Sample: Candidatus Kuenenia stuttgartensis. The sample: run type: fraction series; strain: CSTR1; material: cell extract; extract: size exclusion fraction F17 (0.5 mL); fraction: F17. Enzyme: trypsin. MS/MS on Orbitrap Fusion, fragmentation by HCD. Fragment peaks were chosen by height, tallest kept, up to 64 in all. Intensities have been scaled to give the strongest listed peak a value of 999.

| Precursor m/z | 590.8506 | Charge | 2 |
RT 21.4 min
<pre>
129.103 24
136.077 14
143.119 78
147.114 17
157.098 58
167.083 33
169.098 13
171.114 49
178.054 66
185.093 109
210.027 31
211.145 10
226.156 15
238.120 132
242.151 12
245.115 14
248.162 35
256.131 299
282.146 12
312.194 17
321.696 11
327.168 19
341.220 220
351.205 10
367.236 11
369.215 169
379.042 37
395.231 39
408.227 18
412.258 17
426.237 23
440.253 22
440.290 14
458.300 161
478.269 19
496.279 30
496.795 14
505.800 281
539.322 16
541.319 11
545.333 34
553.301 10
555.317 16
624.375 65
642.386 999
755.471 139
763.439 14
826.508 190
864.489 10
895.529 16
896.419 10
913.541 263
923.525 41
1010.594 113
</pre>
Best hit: VAPSAIPSPLTK
Certainty: 0.99
Modified residues: none | Molecular formula: C54H93N13O16 | Calculated mass: 1179.6863 Da | Intensity explained: 86% | Backbone bonds with an ion: 10 of 11 | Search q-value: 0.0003 | Measured neutral mass: 1179.687 Da | Peptide ends: one end was not made by the enzyme
Annotation:
<pre>
129.103 24 = y1-H2O
136.077 14 = ?
143.119 78 = a2
147.114 17 = y1
157.098 58 = int. PS-CO
167.083 33 = int. PS-H2O
169.098 13 = int. AP
171.114 49 = b2
178.054 66 = ?
185.093 109 = int. PS
210.027 31 = ?
211.145 10 = int. IP
226.156 15 = ?
238.120 132 = int. APS-H2O
242.151 12 = ?
245.115 14 = ?
248.162 35 = y2
256.131 299 = int. APS
282.146 12 = int. PSP
312.194 17 = int. PLT
321.696 11 = y6 2+
327.168 19 = int. APSA
341.220 220 = ?
351.205 10 = ?
367.236 11 = ?
369.215 169 = int. PSAI
379.042 37 = ?
395.231 39 = int. IPSP
408.227 18 = b5-H2O
412.258 17 = ?
426.237 23 = b5
440.253 22 = ?
440.290 14 = y4-H2O
458.300 161 = y4
478.269 19 = ?
496.279 30 = int. PSPLT
496.795 14 = y10-H2O 2+
505.800 281 = y10 2+
539.322 16 = b6
541.319 11 = y11 2+
545.333 34 = y5
553.301 10 = int. PSAIPS
555.317 16 = ?
624.375 65 = y6-H2O
642.386 999 = y6
755.471 139 = y7
763.439 14 = ?
826.508 190 = y8
864.489 10 = ?
895.529 16 = y9-H2O
896.419 10 = ?
913.541 263 = y9
923.525 41 = ?
1010.594 113 = y10
</pre>